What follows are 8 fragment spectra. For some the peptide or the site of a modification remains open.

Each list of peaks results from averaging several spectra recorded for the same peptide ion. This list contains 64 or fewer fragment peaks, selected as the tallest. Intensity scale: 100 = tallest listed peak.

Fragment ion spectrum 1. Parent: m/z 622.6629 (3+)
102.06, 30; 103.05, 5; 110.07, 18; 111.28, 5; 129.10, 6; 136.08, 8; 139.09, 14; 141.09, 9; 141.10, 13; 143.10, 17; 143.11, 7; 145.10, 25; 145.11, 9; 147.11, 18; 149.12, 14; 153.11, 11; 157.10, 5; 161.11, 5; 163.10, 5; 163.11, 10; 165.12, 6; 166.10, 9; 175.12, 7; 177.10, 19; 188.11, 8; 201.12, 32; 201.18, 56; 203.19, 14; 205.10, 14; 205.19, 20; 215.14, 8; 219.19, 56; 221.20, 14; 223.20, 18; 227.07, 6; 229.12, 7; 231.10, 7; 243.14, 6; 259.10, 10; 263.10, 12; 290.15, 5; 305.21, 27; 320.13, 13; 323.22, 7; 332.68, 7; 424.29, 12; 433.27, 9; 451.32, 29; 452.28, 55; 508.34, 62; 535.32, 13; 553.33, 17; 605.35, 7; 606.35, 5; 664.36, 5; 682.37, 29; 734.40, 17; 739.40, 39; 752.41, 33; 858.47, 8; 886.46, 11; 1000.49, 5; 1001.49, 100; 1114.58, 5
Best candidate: [iTRAQ8plex]-FTEGFDIEN[Deamidated]GK[iTRAQ8plex] (prob. 99%)
Organism: Escherichia coli
Order taken from the database: E8-N9
Annotation: E immonium (102.06) | tag ion (305.21) | int. GFD (320.13) | a1 (424.29) | y1 (451.32) | b1 (452.28) | y2 (508.34) | b2-H2O (535.32) | b2 (553.33) | y3-H2O (605.35) | y3-NH3 (606.35) | b3-H2O (664.36) | b3 (682.37) | y4-H2O (734.40) | b4 (739.40) | y4 (752.41) | a5 (858.47) | b5 (886.46) | b6 (1001.49) | b7 (1114.58)

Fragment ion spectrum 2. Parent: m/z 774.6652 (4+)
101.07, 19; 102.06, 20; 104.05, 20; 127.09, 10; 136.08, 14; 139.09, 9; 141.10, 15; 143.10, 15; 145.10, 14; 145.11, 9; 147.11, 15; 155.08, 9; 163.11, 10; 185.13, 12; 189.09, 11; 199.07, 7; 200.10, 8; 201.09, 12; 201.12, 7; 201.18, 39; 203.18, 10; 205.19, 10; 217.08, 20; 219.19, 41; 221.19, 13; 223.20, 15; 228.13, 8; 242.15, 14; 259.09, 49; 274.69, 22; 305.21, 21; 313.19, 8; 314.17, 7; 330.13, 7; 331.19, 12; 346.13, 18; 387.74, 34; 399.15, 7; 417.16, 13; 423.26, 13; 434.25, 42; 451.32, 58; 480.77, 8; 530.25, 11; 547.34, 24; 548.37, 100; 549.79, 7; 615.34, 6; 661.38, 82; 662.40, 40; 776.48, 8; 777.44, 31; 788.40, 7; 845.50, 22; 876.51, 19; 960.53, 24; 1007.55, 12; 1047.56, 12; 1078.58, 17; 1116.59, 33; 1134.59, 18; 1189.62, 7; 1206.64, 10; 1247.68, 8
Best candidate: [iTRAQ8plex]-ELNLADSSLSEEALIQAMVDNPK[iTRAQ8plex] (prob. 99%)
Organism: Escherichia coli
Order taken from the database: L4-A5, S10-I15, D20-N21
Annotation: Q immonium (101.07) | E immonium (102.06) | M immonium (104.05) | int. LA (185.13) | int. SE-CO (189.09) | int. SE-H2O (199.07) | int. QA (200.10) | int. EA (201.09) | int. SL (201.12) | int. SE (217.08) | int. LN (228.13) | int. IQ (242.15) | int. EE (259.09) | y2^2 (274.69) | tag ion (305.21) | int. IQA (313.19) | int. EAL (314.17) | int. EEA (330.13) | int. SEE (346.13) | int. SEEA (417.16) | b1 (434.25) | y1 (451.32) | b2 (547.34) | y2 (548.37) | b3 (661.38) | b3 isotope (662.40) | y4 (777.44) | b5 (845.50) | y5 (876.51) | b6 (960.53) | y6 (1007.55) | b7 (1047.56) | y7 (1078.58) | b8-H2O (1116.59) | b8 (1134.59) | y8-NH3 (1189.62) | y8 (1206.64) | b9 (1247.68)

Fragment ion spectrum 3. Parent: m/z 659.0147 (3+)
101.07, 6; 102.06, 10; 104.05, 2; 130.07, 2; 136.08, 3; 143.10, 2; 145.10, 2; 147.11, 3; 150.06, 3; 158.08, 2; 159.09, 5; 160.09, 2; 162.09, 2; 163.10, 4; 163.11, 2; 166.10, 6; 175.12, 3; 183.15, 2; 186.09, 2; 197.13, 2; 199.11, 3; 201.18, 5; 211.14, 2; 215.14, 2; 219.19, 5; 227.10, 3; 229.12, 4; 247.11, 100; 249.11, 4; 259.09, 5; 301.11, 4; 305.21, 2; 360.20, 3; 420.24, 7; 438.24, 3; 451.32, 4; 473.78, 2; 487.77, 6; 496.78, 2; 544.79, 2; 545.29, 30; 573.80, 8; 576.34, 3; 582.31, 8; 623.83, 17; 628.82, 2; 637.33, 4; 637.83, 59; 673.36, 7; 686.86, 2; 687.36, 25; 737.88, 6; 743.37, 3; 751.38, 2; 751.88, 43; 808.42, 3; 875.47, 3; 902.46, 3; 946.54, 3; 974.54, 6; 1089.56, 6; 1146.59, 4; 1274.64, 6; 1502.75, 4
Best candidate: [iTRAQ8plex]-DRPMAVN[Deamidated]GQVEILPM (prob. 99%)
Organism: Escherichia coli
Order taken from the database: P3-A5
Annotation: Q immonium (101.07) | E immonium (102.06) | M immonium (104.05) | y1 (150.06) | int. LP-CO (183.15) | int. GQ (186.09) | int. LP (211.14) | int. VE (229.12) | y2 (247.11) | int. N[Deamidated]GQ (301.11) | tag ion (305.21) | y3 (360.20) | b1 (420.24) | b5^2 (438.24) | b6^2 (487.77) | b7^2 (545.29) | b8^2 (573.80) | b2 (576.34) | b9-H2O^2 (628.82) | b9^2 (637.83) | b10^2 (687.36) | b11-NH3^2 (743.37) | b11^2 (751.88) | b12^2 (808.42) | b5 (875.47) | a6 (946.54) | b6 (974.54) | b7 (1089.56) | b8 (1146.59) | b9 (1274.64) | b11 (1502.75)

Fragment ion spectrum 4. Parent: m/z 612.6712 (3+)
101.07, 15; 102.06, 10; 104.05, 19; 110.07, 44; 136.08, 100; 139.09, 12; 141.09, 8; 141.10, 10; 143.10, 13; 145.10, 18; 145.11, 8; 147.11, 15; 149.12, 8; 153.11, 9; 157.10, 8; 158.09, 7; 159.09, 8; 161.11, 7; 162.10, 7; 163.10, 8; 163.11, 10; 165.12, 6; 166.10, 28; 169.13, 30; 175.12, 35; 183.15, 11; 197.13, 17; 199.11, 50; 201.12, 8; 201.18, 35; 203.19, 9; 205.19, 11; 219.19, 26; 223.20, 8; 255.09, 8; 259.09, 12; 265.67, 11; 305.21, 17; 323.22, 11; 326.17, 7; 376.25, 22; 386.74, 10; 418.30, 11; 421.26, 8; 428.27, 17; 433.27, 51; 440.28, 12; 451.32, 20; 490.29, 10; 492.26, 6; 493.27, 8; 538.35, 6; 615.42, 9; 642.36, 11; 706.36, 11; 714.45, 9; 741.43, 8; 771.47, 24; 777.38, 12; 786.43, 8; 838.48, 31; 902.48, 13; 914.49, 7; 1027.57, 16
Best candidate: [iTRAQ8plex]-AGPLAGYPVVDM[Oxidation]GIR (prob. 99%)
Organism: Escherichia coli
Order taken from the database: P3-A5, P8-V9, V10-D11, M12-I14
Annotation: M immonium (104.05) | Y immonium (136.08) | y1-NH3 (158.09) | y1 (175.12) | tag ion (305.21) | b1 (376.25) | y4-CH4SO (428.27) | b2 (433.27) | y4 (492.26) | y6-CH4SO (642.36) | y6 (706.36) | b5 (714.45) | y7-CH4SO (741.43) | b6 (771.47) | y8-CH4SO (838.48) | y8 (902.48)

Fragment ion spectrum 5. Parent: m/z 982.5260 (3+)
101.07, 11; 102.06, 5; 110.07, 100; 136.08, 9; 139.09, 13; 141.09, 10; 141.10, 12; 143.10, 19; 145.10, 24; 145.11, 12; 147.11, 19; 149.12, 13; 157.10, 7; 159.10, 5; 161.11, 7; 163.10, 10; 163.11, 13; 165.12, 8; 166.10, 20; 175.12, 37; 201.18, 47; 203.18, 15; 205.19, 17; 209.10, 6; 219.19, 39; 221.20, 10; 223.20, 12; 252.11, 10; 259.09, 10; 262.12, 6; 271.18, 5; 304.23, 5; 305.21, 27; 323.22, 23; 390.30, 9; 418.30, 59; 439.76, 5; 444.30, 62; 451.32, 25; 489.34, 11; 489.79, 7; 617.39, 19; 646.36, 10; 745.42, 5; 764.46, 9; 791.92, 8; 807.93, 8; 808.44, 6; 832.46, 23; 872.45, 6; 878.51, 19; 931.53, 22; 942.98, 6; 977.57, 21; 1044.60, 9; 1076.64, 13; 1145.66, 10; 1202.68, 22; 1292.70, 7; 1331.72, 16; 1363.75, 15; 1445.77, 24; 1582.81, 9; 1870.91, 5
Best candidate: [iTRAQ8plex]-IAQFNVVSEAHNEGTIVSVSDGVIR (prob. 99%)
Organism: Escherichia coli
Order taken from the database: S8-E9, S20-D21, G22-I24
Annotation: Q immonium (101.07) | E immonium (102.06) | H immonium (110.07) | int. GV (157.10) | y1 (175.12) | int. AH (209.10) | int. HN (252.11) | int. FN (262.12) | y2-NH3 (271.18) | tag ion (305.21) | a1 (390.30) | b1 (418.30) | y4 (444.30) | b2 (489.34) | b3 (617.39) | y6 (646.36) | y7 (745.42) | b4 (764.46) | y15^2 (791.92) | b12^2 (807.93) | b12^2 isotope (808.44) | y8 (832.46) | b13^2 (872.45) | b5 (878.51) | y9 (931.53) | b15-NH3^2 (942.98) | b6 (977.57) | y10 (1044.60) | b7 (1076.64) | y11 (1145.66) | y12 (1202.68) | b9 (1292.70) | y13 (1331.72) | b10 (1363.75) | y14 (1445.77) | y15 (1582.81)

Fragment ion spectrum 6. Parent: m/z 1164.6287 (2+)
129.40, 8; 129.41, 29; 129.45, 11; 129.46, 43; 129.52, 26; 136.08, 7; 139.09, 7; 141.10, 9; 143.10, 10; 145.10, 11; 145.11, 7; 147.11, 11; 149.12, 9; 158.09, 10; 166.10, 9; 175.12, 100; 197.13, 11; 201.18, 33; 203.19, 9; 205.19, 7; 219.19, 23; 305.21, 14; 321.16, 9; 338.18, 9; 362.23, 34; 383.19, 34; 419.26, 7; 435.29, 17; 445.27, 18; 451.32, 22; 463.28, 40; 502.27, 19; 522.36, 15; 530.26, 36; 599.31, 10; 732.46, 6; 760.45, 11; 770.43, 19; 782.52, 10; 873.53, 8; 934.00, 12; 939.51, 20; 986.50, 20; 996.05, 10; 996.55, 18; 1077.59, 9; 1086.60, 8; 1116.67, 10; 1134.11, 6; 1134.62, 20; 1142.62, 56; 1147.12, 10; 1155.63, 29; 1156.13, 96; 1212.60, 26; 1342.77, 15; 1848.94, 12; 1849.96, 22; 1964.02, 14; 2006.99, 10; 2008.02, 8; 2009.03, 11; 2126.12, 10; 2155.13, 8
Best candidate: [iTRAQ8plex]-GTPTVISRPESEFTAIYR (prob. 99%)
Organism: Escherichia coli
Order taken from the database: P3-V5, S7-R8, P9-E10, S11-E12, F13-A15
Annotation: Y immonium (136.08) | y1-NH3 (158.09) | y1 (175.12) | tag ion (305.21) | y2-NH3 (321.16) | y2 (338.18) | b1 (362.23) | a2 (435.29) | b2-H2O (445.27) | b2 (463.28) | a5 (732.46) | b5 (760.45) | y6 (770.43) | b6 (873.53) | b15^2 (939.51) | y8 (986.50) | b16^2 (996.05) | b16^2 isotope (996.55) | b17^2 (1077.59) | b8 (1116.67) | prec-H2O^2 (1155.63) | prec-NH3^2 (1156.13) | y10 (1212.60) | b10 (1342.77) | y16-NH3 (1848.94) | y16-NH3 isotope (1849.96)

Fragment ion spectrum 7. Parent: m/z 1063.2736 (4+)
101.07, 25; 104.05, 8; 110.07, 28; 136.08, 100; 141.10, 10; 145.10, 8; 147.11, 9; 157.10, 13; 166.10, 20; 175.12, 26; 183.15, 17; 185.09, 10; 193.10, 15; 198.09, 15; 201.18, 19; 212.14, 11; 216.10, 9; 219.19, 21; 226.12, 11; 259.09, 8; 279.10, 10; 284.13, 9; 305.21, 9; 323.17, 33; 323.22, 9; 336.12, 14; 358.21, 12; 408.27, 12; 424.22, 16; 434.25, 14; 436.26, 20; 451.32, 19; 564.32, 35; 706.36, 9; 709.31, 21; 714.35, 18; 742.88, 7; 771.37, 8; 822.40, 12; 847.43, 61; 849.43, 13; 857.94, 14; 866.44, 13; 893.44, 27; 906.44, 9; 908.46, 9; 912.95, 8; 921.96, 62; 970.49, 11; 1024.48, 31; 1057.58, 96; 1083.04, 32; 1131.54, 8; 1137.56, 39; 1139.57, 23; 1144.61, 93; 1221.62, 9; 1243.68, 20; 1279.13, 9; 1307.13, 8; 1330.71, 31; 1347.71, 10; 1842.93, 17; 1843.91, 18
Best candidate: [iTRAQ8plex]-EC[Carbamidomethyl]DLAMLPLHTEQPP[Oxidation]QIYDGYQSVSPLPADFLER (prob. 75%); or [iTRAQ8plex]-EC[Carbamidomethyl]DLAMLPLHTEQP[Oxidation]PQIYDGYQSVSPLPADFLER (prob. 20%)
Too few site-determining ions to place the modification firmly.
Organism: Escherichia coli
Annotation, assuming the first: Q immonium (101.07) | M immonium (104.05) | H immonium (110.07) | Y immonium (136.08) | int. SP-CO (157.10) | y1 (175.12) | int. SP (185.09) | int. QS-H2O (198.09) | int. QS (216.10) | int. QP (226.12) | int. YD (279.10) | int. PAD (284.13) | tag ion (305.21) | int. YDG (336.12) | y7^2 (424.22) | b1 (434.25) | y4 (564.32) | int. PLHTEQ (706.36) | b3 (709.31) | b10^2 (742.88) | b4 (822.40) | y7 (847.43) | b12^2 (857.94) | b5 (893.44) | b13-H2O^2 (912.95) | b13^2 (921.96) | b14^2 (970.49) | b6 (1024.48) | y9 (1057.58) | b7 (1137.56) | y10 (1144.61) | y11 (1243.68) | y12 (1330.71) | b9 (1347.71) | b13 (1842.93) | b30^2 (1843.91)

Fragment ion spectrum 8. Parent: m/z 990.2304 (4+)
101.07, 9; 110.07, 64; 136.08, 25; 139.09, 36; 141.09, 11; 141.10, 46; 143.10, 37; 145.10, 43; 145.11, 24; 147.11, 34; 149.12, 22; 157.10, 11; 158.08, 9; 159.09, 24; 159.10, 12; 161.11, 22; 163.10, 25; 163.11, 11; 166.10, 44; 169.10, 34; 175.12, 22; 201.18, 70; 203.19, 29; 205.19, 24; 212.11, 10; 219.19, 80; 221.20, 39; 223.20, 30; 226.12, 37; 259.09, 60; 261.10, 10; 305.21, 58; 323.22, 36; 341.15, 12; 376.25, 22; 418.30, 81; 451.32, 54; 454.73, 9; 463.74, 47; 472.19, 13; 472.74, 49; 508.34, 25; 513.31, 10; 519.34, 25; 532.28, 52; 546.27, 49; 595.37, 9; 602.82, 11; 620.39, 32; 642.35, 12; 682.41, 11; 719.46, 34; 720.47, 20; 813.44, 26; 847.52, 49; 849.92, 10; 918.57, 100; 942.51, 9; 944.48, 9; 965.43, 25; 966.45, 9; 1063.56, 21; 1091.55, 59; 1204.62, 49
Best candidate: [iTRAQ8plex]-AHEGSTGFIPAGMDGN[Deamidated]AEVIGAYAWAHEMSSGK[iTRAQ8plex] (prob. 90%)
Organism: Escherichia coli
Order taken from the database: G4-G7, P10-I20, G21-E28
Annotation: H immonium (110.07) | Y immonium (136.08) | W immonium (159.09) | int. PAG (226.12) | tag ion (305.21) | b1 (376.25) | y1 (451.32) | b7-H2O^2 (463.74) | int. PAGMD (472.19) | b7^2 (472.74) | y2 (508.34) | b2 (513.31) | b8^2 (546.27) | y3 (595.37) | b9^2 (602.82) | b3 (642.35) | y4 (682.41) | y5 (813.44) | y13^2 (849.92) | b7 (944.48) | a8 (1063.56) | b8 (1091.55) | b9 (1204.62)

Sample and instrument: This sample is of Escherichia coli origin. Fragmentation type: HCD.